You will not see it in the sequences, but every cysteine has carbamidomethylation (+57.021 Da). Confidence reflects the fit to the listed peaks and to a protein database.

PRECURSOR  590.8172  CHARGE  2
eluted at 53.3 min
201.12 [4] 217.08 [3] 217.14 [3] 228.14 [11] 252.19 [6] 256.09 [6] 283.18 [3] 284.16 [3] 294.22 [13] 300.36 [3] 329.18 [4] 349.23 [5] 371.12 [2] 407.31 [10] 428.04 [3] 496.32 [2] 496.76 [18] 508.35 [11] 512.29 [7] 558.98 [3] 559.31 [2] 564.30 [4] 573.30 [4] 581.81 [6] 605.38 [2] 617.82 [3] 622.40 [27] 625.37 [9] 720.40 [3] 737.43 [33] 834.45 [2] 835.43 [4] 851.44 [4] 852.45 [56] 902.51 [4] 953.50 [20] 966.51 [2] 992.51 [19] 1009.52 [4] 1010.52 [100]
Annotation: y2 at 294.22; y3 at 407.31; y4 at 508.35; y5 at 622.40; y6 at 737.43; y7 at 852.45; y8 at 953.50; y9 at 1010.52; b3 at 228.14; b4 at 329.18; y5-NH3 at 605.38; y6-NH3 at 720.40; y7-H2O at 834.45; y7-NH3 at 835.43; y9-H2O at 992.51; y9-H2O++ at 496.76; precursor-H2O++ at 581.81; int(TD) at 217.08
Putative IDs:
#1 GLGTDDNTLIR(+6) (99%)
Molecular formula: C42[13C]6H83N15O19 | Precursor mass error: +0.6 ppm | Explained intensity: 80% | Observed mass: 1179.620 Da | Order not shown by the fragments: G1-L2, I10-R11

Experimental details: Taxonomy: Homo sapiens. Conditions of this sample: strain: Jurkat (CD22BBz CAR clone) co-incubated with NALM6; material: cells; time: 15 min co-incubation; extract: phosphopeptides (TiO2 and Fe-NTA enrichment); fraction: high pH fraction 6. Peptides were produced with trypsin as the protease. Acquisition details: instrument Q Exactive HF-X, fragmentation HCD.